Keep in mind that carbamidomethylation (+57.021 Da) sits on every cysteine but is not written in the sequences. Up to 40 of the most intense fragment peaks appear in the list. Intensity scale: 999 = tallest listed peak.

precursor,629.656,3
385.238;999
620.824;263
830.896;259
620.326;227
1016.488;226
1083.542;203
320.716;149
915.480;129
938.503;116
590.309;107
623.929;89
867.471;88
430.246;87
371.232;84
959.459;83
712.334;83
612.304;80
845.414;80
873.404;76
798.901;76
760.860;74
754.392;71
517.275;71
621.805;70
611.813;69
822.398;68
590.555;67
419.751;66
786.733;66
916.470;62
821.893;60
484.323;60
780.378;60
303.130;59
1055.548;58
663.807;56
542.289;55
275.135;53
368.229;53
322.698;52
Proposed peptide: LITM[Oxidation]TSAHTPEVVEQSK
Reliability: 90%
PTMs: oxidation on M4 | Formula: C80H135N21O29S | Bonds covered: 4 of 16 | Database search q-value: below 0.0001 | Organism: Myxococcus xanthus
Interpreted peaks: 830.90 (y15++) | 915.48 (y8) | 590.31 (y5) | 798.90 (y15-CH4SO++) | 754.39 (b14-H2O++) | 822.40 (y15-NH3++) | 821.89 (y15-H2O++) | 780.38 (y14++)

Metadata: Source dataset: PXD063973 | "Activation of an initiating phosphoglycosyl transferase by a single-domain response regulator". The sample under study is from Myxococcus xanthus DK 1622. The sample: strain: DK1622 background; material: cells. Cleavage enzyme: trypsin. The fragmentation method was HCD, and the measurements were made on Orbitrap Exploris 480.